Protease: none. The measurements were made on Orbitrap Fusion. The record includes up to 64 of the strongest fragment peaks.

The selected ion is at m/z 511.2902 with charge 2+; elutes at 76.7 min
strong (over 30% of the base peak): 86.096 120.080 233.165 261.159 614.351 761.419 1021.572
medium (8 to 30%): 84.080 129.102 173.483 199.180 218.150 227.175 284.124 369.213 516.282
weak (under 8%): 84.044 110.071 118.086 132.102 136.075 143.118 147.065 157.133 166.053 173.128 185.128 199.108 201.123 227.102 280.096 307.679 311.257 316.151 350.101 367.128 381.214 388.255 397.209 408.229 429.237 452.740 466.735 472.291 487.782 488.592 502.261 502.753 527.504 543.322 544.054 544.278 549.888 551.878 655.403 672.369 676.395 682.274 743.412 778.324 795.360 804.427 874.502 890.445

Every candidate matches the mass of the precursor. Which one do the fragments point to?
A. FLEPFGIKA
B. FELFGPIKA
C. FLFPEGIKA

The answer is C. Ion types: b and y; matched: 7 for A, 3 for B and 10 for C.

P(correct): 0.98
Explained peaks: y2 (218.150); y4 (388.255); y6 (614.351); y6²⁺ (307.679); y7 (761.419); y7²⁺ (381.214); y8 (874.502); b2 (261.159); b3 (408.229); b7 (804.427); y2-NH3 (201.123); y7-H2O (743.412); y8-NH3²⁺ (429.237); a2 (233.165); p (1021.572); int. PE-CO (199.108); int. PE (227.102); int. PEG (284.124); int. PEGI (397.209); imm. E-H2O (84.044); imm. K-NH3 (84.080); imm. L/I (86.096); imm. F (120.080)